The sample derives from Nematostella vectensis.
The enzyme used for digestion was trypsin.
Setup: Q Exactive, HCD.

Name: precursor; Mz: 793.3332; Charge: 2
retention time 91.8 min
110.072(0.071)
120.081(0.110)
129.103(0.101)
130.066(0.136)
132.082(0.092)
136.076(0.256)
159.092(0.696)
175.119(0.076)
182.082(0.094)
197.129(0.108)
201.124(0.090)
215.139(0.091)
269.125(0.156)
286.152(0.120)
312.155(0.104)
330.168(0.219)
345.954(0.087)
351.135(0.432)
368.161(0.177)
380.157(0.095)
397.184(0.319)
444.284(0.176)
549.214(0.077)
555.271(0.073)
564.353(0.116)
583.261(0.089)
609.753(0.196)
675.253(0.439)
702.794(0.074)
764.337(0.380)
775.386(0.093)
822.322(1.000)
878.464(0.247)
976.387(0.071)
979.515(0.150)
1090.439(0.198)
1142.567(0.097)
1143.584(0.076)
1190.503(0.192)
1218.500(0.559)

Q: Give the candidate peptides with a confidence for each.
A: C[Carbamidomethyl]DRNEFPGNQWY
Confidence: almost certain, 99%

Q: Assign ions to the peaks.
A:
182.08  y1 +Y
368.16  y2 +W
764.34  y6
675.25  b5
822.32  b6 +F
976.39  b8 +PG
1090.44  b9 +N
1218.50  b10 +Q
609.75  b10++
702.79  b11++ +W
1190.50  a10
269.13  internal PGN
397.18  internal PGNQ
583.26  internal PGNQW
120.08  immonium F
136.08  immonium Y
159.09  immonium W

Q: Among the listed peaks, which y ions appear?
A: y1, y2 and y6.

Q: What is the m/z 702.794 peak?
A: The ion b11++ gives the peak at m/z 702.794; it corresponds to the first 11 residues (CDRNEFPGNQW), charge 2+.

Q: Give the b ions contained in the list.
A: b5, b6, b8, b9, b10 and b11.

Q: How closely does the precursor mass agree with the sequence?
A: Theoretical m/z 793.3281; mass error +6.5 ppm.